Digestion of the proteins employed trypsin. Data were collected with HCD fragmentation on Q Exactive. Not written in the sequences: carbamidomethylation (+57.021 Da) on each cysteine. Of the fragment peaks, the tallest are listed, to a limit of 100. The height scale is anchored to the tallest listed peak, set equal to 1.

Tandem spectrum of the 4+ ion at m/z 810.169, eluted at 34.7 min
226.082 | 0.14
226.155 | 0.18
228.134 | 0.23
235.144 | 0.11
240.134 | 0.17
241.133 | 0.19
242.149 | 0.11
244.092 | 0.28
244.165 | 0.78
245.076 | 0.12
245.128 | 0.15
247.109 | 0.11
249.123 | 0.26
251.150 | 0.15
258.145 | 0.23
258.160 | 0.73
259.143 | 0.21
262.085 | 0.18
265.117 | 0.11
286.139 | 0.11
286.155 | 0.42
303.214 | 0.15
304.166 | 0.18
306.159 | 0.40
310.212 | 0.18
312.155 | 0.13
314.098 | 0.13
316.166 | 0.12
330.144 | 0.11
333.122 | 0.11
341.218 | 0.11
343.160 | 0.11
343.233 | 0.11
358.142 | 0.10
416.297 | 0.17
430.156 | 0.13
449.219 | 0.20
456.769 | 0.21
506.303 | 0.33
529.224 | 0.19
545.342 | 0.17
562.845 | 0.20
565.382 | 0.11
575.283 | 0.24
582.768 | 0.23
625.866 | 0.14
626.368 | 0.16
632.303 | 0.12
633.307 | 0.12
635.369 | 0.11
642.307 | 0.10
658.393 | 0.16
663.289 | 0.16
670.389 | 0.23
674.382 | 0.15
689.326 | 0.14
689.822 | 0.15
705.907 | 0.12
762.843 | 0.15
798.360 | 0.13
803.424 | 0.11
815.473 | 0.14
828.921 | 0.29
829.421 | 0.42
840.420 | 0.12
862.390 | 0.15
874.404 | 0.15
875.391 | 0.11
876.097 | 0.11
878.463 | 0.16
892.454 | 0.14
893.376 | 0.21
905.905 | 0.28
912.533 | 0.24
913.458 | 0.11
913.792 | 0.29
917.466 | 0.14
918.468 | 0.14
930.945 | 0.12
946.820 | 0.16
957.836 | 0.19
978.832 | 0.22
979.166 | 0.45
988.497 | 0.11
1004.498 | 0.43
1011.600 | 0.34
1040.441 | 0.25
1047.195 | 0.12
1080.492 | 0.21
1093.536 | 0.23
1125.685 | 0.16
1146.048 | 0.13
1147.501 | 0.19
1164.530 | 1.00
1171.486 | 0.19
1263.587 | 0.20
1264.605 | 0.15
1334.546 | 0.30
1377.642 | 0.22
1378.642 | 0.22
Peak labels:
ion	m/z
y2 +KR	303.214
y3 +L	416.297
y4 +E	545.342
y5 +E	674.382
y6 +E	803.424
y7 +N	917.466
y8 +S	1004.498
y9 +C	1164.530
y9²⁺	582.768
y10²⁺ +V	632.303
y11 +N	1377.642
y11²⁺	689.326
y12²⁺ +M[Oxidation]	762.843
y13²⁺ +A	798.360
y15²⁺ +GA	862.390
y16²⁺ +S	905.905
y24³⁺	913.458
y26³⁺ +PV	978.832
b3 +VGF	304.166
y9-NH3	1147.501
b3-H2O	286.155
b13-NH3²⁺	705.907
LSG-H2O internal	240.134
LSG internal	258.145
PVL internal	310.212
AM[Oxidation]N internal	333.122
PVLVR internal	565.382
y11²⁺ isotope	689.822
y24³⁺ isotope	913.792
y7 isotope	918.468
y26³⁺ isotope	979.166
y11 isotope	1378.642
Hits: {"VGFPVLVRPSYVLSGAAM[Oxidation]NVCSNEEELKR": 0.99}
PTMs: oxidation on M18 | Elemental formula: C141H229N39O44S2 | Calculated monoisotopic mass: 3236.6322 Da | Share of listed intensity explained: 35% | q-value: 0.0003 | Order not shown by the fragments: V1-F3, P4-V5, L6-L13, G15-A16, K28-R29